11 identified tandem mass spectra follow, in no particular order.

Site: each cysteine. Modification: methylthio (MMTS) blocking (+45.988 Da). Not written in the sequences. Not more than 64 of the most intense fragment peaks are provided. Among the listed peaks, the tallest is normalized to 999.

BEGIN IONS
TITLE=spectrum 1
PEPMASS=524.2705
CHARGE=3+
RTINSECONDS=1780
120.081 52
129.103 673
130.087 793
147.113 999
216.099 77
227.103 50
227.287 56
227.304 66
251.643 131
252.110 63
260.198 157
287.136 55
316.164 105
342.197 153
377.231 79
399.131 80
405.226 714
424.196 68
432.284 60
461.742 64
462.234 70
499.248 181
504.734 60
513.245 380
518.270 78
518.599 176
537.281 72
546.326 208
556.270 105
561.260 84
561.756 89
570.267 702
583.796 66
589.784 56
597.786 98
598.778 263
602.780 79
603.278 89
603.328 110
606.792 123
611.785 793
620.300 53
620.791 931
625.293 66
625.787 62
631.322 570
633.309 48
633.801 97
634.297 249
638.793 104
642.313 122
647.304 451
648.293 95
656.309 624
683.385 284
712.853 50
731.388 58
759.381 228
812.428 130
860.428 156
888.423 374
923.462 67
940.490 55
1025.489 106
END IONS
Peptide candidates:
1. RTFPEQEHNTAIK	almost certain, 99%
Matched intensity: 84%
Fragment annotation: 120.081 imm F | 129.103 y1-18 | 130.087 y1-17 | 147.113 y1 | 216.099 internal-NT | 227.103 internal-PE | 251.643 b4(2+) | 252.110 internal-HN | 260.198 y2 | 287.136 internal-NTA | 316.164 b5(2+) | 342.197 y6(2+) | 377.231 a3 | 405.226 b3 | 424.196 internal-HNTA | 432.284 y4 | 461.742 y8-18(2+) | 462.234 y8-17(2+) | 504.734 b8-17(2+) | 513.245 b8(2+) | 518.270 p-18(3+) | 518.599 p-17(3+) | 546.326 y5 | 561.260 b9-18(2+) | 561.756 b9-17(2+) | 570.267 b9(2+) | 583.796 y10(2+) | 603.328 a5 | 611.785 b10-18(2+) | 620.791 b10(2+) | 631.322 b5 | 647.304 b11-18(2+) | 656.309 b11(2+) | 683.385 y6 | 712.853 b12(2+) | 731.388 a6 | 759.381 b6 | 812.428 y7 | 860.428 a7 | 888.423 b7 | 923.462 y8-17 | 940.490 y8 | 1025.489 b8

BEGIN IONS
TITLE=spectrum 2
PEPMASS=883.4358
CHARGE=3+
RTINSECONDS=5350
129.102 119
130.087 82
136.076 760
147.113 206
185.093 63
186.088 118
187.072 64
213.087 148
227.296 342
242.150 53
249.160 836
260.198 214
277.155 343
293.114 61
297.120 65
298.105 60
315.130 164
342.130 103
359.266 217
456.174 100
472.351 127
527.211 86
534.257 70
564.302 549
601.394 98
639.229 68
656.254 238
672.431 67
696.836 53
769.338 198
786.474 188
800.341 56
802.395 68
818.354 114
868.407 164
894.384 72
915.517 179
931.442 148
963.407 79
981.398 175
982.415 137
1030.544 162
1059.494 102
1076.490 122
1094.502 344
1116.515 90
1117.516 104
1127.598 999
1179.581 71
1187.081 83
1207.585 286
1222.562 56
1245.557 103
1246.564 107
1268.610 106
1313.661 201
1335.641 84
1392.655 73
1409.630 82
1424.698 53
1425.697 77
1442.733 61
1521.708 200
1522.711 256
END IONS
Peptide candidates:
1. IYEGMYHSLIQGEPDENAEIVLK	almost certain, 99%
Matched intensity: 76%
Fragment annotation: 129.102 y1-18 | 130.087 y1-17 | 136.076 imm Y | 147.113 y1 | 185.093 internal-PD-28 | 186.088 internal-QG | 187.072 internal-EG | 213.087 internal-PD | 242.150 internal-IQ | 249.160 a2 | 260.198 y2 | 277.155 b2 | 293.114 internal-YE | 297.120 internal-QGE-18 | 315.130 internal-QGE | 342.130 internal-EPD | 359.266 y3 | 456.174 internal-PDEN | 472.351 y4 | 527.211 internal-PDENA | 564.302 y10(2+) | 601.394 y5 | 656.254 internal-PDENAE | 672.431 y6 | 696.836 b12(2+) | 786.474 y7 | 894.384 b7 | 915.517 y8 | 963.407 b8-18 | 1030.544 y9 | 1076.490 b9-18 | 1094.502 b9 | 1127.598 y10 | 1207.585 b10 | 1313.661 y12 | 1335.641 b11 | 1392.655 b12 | 1424.698 y13-17 | 1425.697 y13-17 isotope | 1521.708 b13 | 1522.711 b13 isotope

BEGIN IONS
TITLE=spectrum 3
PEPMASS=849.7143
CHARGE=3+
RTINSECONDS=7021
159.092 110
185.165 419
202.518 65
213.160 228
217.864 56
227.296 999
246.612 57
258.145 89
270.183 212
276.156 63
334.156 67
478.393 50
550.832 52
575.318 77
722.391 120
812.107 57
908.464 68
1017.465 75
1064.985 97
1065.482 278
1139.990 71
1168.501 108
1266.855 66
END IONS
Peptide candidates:
1. IVGCPGGEGEDEHDVVWFWLEK	highly likely, 90%
Matched intensity: 45%
Fragment annotation: 159.092 imm W | 185.165 a2 | 213.160 b2 | 258.145 y2-18 | 270.183 b3 | 276.156 y2 | 334.156 internal-WF | 575.318 y4 | 722.391 y5 | 908.464 y6 | 1064.985 y18(2+)

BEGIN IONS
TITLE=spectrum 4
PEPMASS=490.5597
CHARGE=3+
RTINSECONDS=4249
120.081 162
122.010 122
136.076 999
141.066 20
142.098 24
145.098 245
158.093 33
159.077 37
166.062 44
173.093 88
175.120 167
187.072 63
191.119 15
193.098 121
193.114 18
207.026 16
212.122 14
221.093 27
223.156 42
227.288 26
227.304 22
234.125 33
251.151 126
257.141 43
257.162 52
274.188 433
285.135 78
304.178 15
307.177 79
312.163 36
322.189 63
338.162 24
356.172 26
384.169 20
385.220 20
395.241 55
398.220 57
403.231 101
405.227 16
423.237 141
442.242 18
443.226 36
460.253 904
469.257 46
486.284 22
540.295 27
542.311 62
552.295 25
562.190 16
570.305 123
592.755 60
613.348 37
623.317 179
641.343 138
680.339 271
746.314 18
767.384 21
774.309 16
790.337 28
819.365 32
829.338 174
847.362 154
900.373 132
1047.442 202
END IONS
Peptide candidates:
1. TALHFACGYGEVR	almost certain, 99%
Matched intensity: 91%
Fragment annotation: 120.081 imm F | 136.076 imm Y | 145.098 a2 | 158.093 y1-17 | 159.077 internal-GE-28 | 173.093 b2 | 175.120 y1 | 187.072 internal-GE | 193.098 internal-GY-28 | 193.114 y3-18(2+) | 207.026 internal-CG | 212.122 b4(2+) | 221.093 internal-GY | 223.156 internal-LH-28 | 251.151 internal-LH | 257.141 internal-HF-28 | 257.162 y2-17 | 274.188 y2 | 285.135 internal-HF | 312.163 y5(2+) | 322.189 internal-ALH | 356.172 internal-HFA | 385.220 y3-18 | 395.241 a4 | 398.220 internal-LHF | 403.231 y3 | 405.227 b4-18 | 423.237 b4 | 442.242 y4-18 | 443.226 y4-17 | 460.253 y4 | 469.257 internal-ALHF | 542.311 a5 | 552.295 b5-18 | 570.305 b5 | 592.755 y10(2+) | 613.348 a6 | 623.317 y5 | 641.343 b6 | 680.339 y6 | 790.337 b7 | 819.365 a8 | 829.338 y7 | 847.362 b8 | 900.373 y8 | 1047.442 y9

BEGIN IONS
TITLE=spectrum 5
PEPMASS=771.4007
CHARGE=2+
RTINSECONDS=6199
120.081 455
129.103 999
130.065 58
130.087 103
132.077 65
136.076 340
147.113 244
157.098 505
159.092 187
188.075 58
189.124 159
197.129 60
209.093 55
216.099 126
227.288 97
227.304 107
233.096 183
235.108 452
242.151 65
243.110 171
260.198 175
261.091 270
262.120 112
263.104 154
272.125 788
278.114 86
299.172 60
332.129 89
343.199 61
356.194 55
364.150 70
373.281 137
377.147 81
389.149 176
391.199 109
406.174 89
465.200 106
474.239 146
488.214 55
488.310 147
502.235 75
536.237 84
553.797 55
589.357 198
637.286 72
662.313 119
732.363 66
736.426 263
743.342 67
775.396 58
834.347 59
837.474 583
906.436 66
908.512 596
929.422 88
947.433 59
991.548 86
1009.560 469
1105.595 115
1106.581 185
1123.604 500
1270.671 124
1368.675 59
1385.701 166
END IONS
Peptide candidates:
1. GVDFNTATFTDILK	highly likely, 90%
Matched intensity: 69%
Fragment annotation: 120.081 imm F | 129.103 a2 | 130.087 y1-17 | 147.113 y1 | 157.098 b2 | 216.099 internal-NT | 235.108 internal-DF-28 | 260.198 y2 | 262.120 internal-FN | 263.104 internal-DF | 272.125 b3 | 364.150 internal-FTD | 373.281 y3 | 377.147 internal-DFN | 465.200 internal-TFTD | 488.310 y4 | 553.797 y10-17(2+) | 589.357 y5 | 736.426 y6 | 837.474 y7 | 908.512 y8 | 991.548 y9-18 | 1009.560 y9 | 1105.595 y10-18 | 1106.581 y10-17 | 1123.604 y10 | 1270.671 y11 | 1368.675 y12-17 | 1385.701 y12

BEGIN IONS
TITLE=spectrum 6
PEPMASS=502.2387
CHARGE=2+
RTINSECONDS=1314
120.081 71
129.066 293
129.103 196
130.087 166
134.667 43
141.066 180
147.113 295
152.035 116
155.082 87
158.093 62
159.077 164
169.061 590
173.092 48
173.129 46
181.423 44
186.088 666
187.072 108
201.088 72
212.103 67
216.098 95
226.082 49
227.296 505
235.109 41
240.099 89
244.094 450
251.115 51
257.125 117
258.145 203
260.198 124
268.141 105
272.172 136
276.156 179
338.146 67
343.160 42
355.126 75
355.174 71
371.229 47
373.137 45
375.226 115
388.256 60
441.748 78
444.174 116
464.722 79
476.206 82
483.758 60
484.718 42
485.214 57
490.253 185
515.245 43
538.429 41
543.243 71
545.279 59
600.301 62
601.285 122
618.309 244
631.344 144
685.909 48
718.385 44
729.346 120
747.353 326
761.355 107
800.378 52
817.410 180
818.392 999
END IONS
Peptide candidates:
1. GQAEQDVEK	almost certain, 99%
Matched intensity: 62%
Fragment annotation: 129.103 y1-18 | 130.087 y1-17 | 147.113 y1 | 158.093 a2 | 169.061 b2-17 | 173.092 internal-AE-28 | 186.088 b2 | 201.088 internal-AE | 216.098 internal-QD-28 | 240.099 b3-17 | 244.094 internal-QD | 257.125 b3 | 258.145 y2-18 | 276.156 y2 | 343.160 internal-QDV | 355.126 internal-EQD-18 | 373.137 internal-EQD | 375.226 y3 | 444.174 internal-AEQD | 464.722 y8-18(2+) | 490.253 y4 | 600.301 y5-18 | 601.285 y5-17 | 618.309 y5 | 729.346 y6-18 | 747.353 y6 | 800.378 y7-18 | 818.392 y7

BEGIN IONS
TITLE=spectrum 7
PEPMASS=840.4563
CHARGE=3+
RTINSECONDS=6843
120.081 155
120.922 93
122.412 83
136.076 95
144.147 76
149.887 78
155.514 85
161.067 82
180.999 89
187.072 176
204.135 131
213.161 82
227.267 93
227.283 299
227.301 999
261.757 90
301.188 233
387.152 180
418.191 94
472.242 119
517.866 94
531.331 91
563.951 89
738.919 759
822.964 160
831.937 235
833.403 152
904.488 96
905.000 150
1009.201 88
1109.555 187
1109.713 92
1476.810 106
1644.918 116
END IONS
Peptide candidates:
1. GEEAIVLYPAPPIGHLVSMVELGK	highly likely, 90%
Matched intensity: 30%
Fragment annotation: 136.076 imm Y | 187.072 b2 | 204.135 y2 | 387.152 b4 | 738.919 y14(2+) | 822.964 y16(2+) | 904.488 y17(2+) | 1644.918 y16

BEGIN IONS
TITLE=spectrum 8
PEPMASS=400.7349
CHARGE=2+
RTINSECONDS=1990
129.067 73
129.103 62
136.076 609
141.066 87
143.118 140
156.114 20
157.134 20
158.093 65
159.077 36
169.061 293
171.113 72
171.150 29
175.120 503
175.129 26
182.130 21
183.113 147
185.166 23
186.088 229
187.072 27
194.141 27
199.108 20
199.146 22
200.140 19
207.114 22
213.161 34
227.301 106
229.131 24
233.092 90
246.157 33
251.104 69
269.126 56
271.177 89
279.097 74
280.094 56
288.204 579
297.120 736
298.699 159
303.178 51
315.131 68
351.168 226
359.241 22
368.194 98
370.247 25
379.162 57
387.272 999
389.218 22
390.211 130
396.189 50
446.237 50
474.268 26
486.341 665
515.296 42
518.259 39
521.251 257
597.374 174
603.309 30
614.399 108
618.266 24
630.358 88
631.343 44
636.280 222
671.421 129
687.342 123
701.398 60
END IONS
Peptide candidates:
1. EGQVVIR	almost certain, 99%
Matched intensity: 57%
From protein: ER membrane protein complex subunit 3 (At4g12590, Q9SU27)
Organism: Arabidopsis thaliana
Fragment annotation: 158.093 y1-17 | 159.077 a2 | 169.061 b2-18 | 171.150 internal-VV-28 | 175.120 y1 | 185.166 internal-VI-28 | 186.088 internal-GQ | 187.072 b2 | 199.146 internal-VV | 213.161 internal-VI | 271.177 y2-17 | 288.204 y2 | 297.120 b3-18 | 315.131 b3 | 370.247 y3-17 | 387.272 y3 | 396.189 b4-18 | 486.341 y4 | 597.374 y5-17 | 614.399 y5 | 671.421 y6

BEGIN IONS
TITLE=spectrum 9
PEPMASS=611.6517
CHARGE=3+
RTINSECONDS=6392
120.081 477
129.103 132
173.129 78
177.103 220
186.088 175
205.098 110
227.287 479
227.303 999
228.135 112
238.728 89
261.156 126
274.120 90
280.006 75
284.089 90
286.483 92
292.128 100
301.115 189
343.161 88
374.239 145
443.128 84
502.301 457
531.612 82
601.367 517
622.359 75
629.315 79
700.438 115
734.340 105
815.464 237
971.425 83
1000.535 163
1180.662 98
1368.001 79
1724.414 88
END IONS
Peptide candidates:
1. GFSIEEAVGQDVVGALNK	almost certain, 99%
Matched intensity: 58%
From protein: Hexokinase-1 (HXK1, Q42525)
Organism: Arabidopsis thaliana
Fragment annotation: 120.081 imm F | 129.103 y1-18 | 177.103 a2 | 186.088 internal-GQ | 205.098 b2 | 228.135 internal-LN | 261.156 y2 | 274.120 b3-18 | 292.128 b3 | 301.115 internal-GQD | 343.161 internal-QDV | 374.239 y3 | 502.301 y5 | 601.367 y6 | 700.438 y7 | 734.340 b7 | 815.464 y8 | 1000.535 y10

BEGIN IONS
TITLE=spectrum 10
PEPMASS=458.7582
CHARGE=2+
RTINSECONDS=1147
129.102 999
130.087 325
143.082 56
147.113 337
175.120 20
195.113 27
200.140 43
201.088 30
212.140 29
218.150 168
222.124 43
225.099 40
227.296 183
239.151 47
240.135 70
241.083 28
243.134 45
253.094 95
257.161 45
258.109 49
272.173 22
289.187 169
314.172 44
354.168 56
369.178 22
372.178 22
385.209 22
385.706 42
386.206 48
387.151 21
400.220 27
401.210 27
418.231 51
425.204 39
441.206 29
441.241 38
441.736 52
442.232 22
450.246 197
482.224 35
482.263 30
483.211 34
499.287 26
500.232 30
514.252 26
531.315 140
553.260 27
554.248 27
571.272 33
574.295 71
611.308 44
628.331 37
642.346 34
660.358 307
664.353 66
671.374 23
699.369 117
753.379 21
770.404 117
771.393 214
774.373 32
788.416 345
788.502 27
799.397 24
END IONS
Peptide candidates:
1. KQELEAAK	almost certain, 99%
Matched intensity: 80%
From protein: Large ribosomal subunit protein uL30w (RPL7D, Q9LHP1)
Organism: Arabidopsis thaliana
Fragment annotation: 129.102 y1-18 | 130.087 y1-17 | 143.082 internal-AA | 147.113 y1 | 200.140 y2-18 | 201.088 internal-EA | 218.150 y2 | 239.151 b2-18 | 240.135 b2-17 | 243.134 internal-EL | 257.161 b2 | 258.109 internal-QE | 289.187 y3 | 314.172 internal-LEA | 354.168 internal-ELE-18 | 369.178 b3-17 | 372.178 internal-ELE | 385.209 internal-LEAA | 385.706 b7(2+) | 386.206 b3 | 400.220 y4-18 | 418.231 y4 | 450.246 p-17(2+) | 482.263 b4-17 | 499.287 b4 | 500.232 internal-QELE | 531.315 y5 | 611.308 b5-17 | 628.331 b5 | 642.346 y6-18 | 660.358 y6 | 671.374 a6 | 699.369 b6 | 753.379 b7-17 | 770.404 b7 | 771.393 y7-17 | 788.416 y7

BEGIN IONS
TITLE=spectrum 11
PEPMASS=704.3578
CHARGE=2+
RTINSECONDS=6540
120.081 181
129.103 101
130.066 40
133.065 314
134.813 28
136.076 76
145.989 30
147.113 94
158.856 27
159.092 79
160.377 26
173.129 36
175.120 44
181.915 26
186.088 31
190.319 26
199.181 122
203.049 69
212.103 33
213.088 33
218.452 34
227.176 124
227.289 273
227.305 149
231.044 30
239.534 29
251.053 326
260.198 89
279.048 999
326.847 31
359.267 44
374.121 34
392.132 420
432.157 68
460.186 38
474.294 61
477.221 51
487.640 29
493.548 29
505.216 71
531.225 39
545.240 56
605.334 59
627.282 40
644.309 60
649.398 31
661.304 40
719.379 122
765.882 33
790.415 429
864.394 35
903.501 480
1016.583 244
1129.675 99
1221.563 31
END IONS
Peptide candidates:
1. CELLLANMDVLK	almost certain, 99%
Matched intensity: 67%
Fragment annotation: 129.103 y1-18 | 147.113 y1 | 186.088 internal-AN | 199.181 internal-LL-28 | 227.176 internal-LL | 251.053 a2 | 260.198 y2 | 279.048 b2 | 359.267 y3 | 374.121 b3-18 | 392.132 b3 | 432.157 internal-ANMD | 460.186 internal-NMDV | 474.294 y4 | 477.221 a4 | 505.216 b4 | 605.334 y5 | 719.379 y6 | 790.415 y7 | 903.501 y8 | 1016.583 y9 | 1129.675 y10

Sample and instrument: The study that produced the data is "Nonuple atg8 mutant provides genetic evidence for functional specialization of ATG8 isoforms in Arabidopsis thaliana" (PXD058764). The sample originates from Arabidopsis thaliana. Conditions of this sample: strain: Col-0; material: seedlings, 7-day-old; extract: streptavidin pull-down of biotinylated proteins, on-bead trypsin digest. Protease used: trypsin. Instrument and fragmentation method: Orbitrap Exploris 480, HCD.